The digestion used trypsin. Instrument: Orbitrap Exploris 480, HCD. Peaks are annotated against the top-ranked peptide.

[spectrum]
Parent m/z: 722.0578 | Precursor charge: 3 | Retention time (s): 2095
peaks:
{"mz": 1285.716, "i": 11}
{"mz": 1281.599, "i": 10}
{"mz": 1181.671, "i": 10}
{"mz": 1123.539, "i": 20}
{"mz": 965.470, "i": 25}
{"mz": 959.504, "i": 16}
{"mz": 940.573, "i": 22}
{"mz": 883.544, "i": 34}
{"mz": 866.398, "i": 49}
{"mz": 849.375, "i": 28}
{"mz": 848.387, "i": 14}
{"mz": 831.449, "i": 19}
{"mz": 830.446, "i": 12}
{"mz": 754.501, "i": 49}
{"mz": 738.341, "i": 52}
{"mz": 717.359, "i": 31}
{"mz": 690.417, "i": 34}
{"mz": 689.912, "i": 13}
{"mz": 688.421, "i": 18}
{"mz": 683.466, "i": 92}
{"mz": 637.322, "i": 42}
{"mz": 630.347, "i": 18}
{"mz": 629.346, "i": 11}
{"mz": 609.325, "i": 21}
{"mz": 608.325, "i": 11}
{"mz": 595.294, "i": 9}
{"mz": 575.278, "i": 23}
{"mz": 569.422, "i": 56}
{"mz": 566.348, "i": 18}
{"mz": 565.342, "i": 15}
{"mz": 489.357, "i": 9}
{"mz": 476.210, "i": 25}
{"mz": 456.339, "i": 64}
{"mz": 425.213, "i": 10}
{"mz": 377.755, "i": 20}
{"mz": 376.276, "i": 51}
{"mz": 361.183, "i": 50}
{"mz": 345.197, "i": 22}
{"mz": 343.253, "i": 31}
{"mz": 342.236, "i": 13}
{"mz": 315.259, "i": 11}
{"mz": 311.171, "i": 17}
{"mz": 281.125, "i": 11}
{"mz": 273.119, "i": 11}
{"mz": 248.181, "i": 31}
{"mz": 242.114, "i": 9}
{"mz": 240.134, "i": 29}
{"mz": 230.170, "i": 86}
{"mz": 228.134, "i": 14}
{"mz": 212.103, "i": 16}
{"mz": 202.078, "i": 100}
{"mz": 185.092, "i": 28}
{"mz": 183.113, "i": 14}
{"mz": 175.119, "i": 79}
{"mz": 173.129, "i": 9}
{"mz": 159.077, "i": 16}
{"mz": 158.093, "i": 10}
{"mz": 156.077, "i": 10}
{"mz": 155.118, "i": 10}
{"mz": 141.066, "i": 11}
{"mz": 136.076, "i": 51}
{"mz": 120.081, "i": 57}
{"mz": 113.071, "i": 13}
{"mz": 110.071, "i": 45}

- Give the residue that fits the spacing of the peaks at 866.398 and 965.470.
  The peaks are 99.072 apart, matching valine (V) with residue mass 99.068.

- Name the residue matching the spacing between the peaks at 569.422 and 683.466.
  The interval measures 114.044 and matches asparagine (N), residue mass 114.043.

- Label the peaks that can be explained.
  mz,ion
175.119,y1+ +R
361.183,y3+ +AD
476.210,y4+ +D
575.278,y5+ +V
738.341,y6+ +Y
866.398,y7+ +Q
965.470,y8+ +V
1123.539,y10+ +GT
1281.599,y12+ +GT
343.253,b1+ +[TMT6plex]-I
456.339,b2+ +L
569.422,b3+ +I
683.466,b4+ +N
754.501,b5+ +A
883.544,b6+ +E
940.573,b7+ +G
158.093,y1-NH3+
273.119,y2-NH3+
848.387,y7-H2O+
849.375,y7-NH3+
1181.671,b10-H2O+
315.259,a1+
141.066,internal GT-H2O
159.077,internal GT
228.134,internal IN
136.076,imm Y
230.170,tag ion

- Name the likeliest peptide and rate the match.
  [TMT6plex]-ILINAEGTGTVQYVDADR
How sure: strong, 90%

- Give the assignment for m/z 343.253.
  At m/z 343.253 the ion is b1+, which denotes the first residue (I), charge 1+.

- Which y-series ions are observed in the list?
  y1, y3, y4, y5, y6, y7, y8, y10 and y12.

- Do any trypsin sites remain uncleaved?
  There are none.